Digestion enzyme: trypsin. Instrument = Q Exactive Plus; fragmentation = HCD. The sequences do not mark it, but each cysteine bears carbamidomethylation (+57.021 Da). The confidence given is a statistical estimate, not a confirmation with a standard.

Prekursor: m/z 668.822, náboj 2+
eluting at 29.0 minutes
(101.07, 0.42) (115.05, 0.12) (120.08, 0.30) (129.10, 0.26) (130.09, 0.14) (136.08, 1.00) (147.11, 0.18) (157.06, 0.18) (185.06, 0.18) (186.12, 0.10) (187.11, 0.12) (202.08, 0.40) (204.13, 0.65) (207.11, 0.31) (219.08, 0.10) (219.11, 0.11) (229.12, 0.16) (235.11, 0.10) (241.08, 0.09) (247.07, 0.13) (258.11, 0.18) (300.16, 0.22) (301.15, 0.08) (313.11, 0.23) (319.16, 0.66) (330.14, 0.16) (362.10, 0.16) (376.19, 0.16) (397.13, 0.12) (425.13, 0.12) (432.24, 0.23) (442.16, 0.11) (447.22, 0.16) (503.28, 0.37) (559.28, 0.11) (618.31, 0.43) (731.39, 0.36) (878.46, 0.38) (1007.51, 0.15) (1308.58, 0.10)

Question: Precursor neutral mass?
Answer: The m/z less the proton mass (1.00728), all multiplied by 2, is 1335.629 Da.

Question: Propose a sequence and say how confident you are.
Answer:
  SNQEFLDAIDGK (prob. 99%)

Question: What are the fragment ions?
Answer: 319.16 -> y(3), 204.13 -> y(2), 618.31 -> y(6), 101.07 -> imm(Q), 202.08 -> b(2), 878.46 -> y(8), 503.28 -> y(5), 731.39 -> y(7), 120.08 -> imm(F), 129.10 -> y(1)-18, 313.11 -> b(3)-17, 432.24 -> y(4), 300.16 -> internal-LDA, 185.06 -> b(2)-17, 258.11 -> internal-QE, 147.11 -> y(1), 330.14 -> b(3), 376.19 -> internal-FLD, 447.22 -> internal-FLDA, 229.12 -> internal-LD, 1007.51 -> y(9), 130.09 -> y(1)-17, 187.11 -> y(2)-17, 442.16 -> b(4)-17, 559.28 -> y(10)-18^2, 186.12 -> y(2)-18, 301.15 -> y(3)-18

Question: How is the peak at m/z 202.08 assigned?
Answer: The peak at m/z 202.08 is assigned to b(2), which represents the first 2 residues (SN), charge 1+.

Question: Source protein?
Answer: Uncharacterized protein (A1356_15680, A0A291II15, Methylomonas koyamae), residues 65 to 76; number of other genes with the same peptide: 1.

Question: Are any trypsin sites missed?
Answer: None.